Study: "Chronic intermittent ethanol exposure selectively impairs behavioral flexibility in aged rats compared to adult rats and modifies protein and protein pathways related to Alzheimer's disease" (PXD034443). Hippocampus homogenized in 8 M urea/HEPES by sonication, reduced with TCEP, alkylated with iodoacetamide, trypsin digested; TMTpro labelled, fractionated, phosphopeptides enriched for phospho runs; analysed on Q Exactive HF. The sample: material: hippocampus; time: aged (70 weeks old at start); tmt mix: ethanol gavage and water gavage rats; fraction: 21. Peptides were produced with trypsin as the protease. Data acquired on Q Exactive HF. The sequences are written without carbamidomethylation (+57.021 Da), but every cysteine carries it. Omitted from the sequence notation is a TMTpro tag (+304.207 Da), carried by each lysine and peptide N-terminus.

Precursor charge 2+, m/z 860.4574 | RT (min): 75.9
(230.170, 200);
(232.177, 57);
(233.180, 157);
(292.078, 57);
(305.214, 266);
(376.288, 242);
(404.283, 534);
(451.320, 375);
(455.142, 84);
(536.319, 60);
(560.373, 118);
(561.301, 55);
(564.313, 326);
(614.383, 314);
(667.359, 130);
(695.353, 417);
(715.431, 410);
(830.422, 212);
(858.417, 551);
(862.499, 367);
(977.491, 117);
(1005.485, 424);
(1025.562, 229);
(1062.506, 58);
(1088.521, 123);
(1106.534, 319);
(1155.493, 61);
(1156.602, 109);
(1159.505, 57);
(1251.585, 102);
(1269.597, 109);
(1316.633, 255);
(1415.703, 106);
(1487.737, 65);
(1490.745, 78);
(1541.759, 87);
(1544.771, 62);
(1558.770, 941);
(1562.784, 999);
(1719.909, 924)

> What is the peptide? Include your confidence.
VCMYFTYK [99%]

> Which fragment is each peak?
{"451.32": "y1 +K", "614.38": "y2 +Y", "715.43": "y3 +T", "862.50": "y4 +F", "1025.56": "y5 +Y", "1156.60": "y6 +M", "1316.63": "y7 +C", "404.28": "b1 +V", "564.31": "b2 +C", "695.35": "b3 +M", "858.42": "b4 +Y", "1005.49": "b5 +F", "1106.53": "b6 +T", "1269.60": "b7 +Y", "1088.52": "b6-H2O", "1251.59": "b7-H2O", "376.29": "a1", "536.32": "a2", "667.36": "a3", "830.42": "a4", "977.49": "a5", "1719.91": "p", "292.08": "int(CM)", "455.14": "int(CMY)", "305.21": "cleaved tag"}

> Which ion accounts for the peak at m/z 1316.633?
The ion y7 gives the peak at m/z 1316.633; it corresponds to the last 7 residues (CMYFTYK), charge 1+.

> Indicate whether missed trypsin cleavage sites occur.
Zero.

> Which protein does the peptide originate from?
Elongin-C (Eloc, P83941), residues 73 to 80 (shared; other genes: 6).

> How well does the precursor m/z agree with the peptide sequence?
Theoretical m/z = 860.4583, thus error = -1.1 ppm.